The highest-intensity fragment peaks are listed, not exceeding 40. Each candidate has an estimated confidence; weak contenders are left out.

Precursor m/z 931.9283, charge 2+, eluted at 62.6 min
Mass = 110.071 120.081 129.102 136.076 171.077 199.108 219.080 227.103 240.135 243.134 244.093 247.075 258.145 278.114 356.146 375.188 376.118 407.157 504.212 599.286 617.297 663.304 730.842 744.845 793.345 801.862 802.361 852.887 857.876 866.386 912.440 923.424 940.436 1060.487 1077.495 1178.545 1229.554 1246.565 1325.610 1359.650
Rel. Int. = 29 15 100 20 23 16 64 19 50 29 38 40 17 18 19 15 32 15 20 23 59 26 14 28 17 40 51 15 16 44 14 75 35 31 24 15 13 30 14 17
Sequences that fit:
- DMEKIWHHTFYNEL (prob. 99%)
PTMs: none
Molecular formula: C86H119N21O24S
Theoretical neutral mass: 1861.8458 Da
Precursor error: -2.0 ppm
Share of listed intensity explained: 81%
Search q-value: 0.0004
Identified fragments:
110.071 H immonium
120.081 F immonium
136.076 Y immonium
219.080 a2
240.135 internal EK-H2O
243.134 y2-H2O
244.093 internal NE
247.075 b2
258.145 internal EK
278.114 internal YN
375.188 y3
376.118 b3
407.157 internal YNE
504.212 b4
599.286 b5-H2O
617.297 b5
663.304 b10^2
744.845 b11^2
793.345 b12-NH3^2
801.862 b12^2
802.361 b12^2 13C
857.876 b13-NH3^2
866.386 b13^2
912.440 a7
923.424 y7
940.436 b7
1060.487 y8
1077.495 b8
1178.545 b9
1246.565 y9
1325.610 b10
1359.650 y10

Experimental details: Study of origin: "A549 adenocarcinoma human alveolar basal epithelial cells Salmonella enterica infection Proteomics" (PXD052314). Organisms in this study: Escherichia coli and Homo sapiens. Sample details: strain: A549; material: cells. Sample preparation did not include digestion with a protease. The spectra come from Orbitrap Exploris 480, and fragmentation was by HCD.